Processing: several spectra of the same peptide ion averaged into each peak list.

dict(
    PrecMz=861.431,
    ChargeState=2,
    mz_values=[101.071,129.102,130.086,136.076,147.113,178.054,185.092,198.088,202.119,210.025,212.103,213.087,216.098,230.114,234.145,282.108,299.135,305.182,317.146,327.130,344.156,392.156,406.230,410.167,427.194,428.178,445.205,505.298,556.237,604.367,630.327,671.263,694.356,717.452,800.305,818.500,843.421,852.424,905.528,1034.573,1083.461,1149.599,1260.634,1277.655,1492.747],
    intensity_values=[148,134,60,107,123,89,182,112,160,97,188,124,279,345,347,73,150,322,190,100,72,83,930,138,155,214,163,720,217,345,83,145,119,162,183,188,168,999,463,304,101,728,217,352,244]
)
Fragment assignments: 101.071 -> a1, 129.102 -> y1-H2O, 130.086 -> y1-NH3, 147.113 -> y1, 198.088 -> internal SQ-H2O, 202.119 -> a2, 212.103 -> b2-H2O, 213.087 -> b2-NH3, 216.098 -> internal SQ, 230.114 -> b2, 234.145 -> y2, 299.135 -> b3-H2O, 305.182 -> y3, 317.146 -> b3, 344.156 -> internal SQQ, 406.230 -> y4, 427.194 -> b4-H2O, 428.178 -> b4-NH3, 445.205 -> b4, 505.298 -> y5, 556.237 -> b5-NH3, 604.367 -> y6, 630.327 -> y12-H2O++, 671.263 -> b6-NH3, 694.356 -> y13-H2O++, 717.452 -> y7, 800.305 -> b7-NH3, 818.500 -> y8, 852.424 -> precursor-H2O++, 905.528 -> y9, 1034.573 -> y10, 1149.599 -> y11, 1260.634 -> y12-NH3, 1277.655 -> y12, 1492.747 -> y14
Top hit: QTSQQDESTLVVTASK, probability 99%
PTMs: none; Theoretical neutral mass: 1720.8479 Da; Cleavages seen: 14 of 15

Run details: organism=Escherichia coli. These are HCD spectra.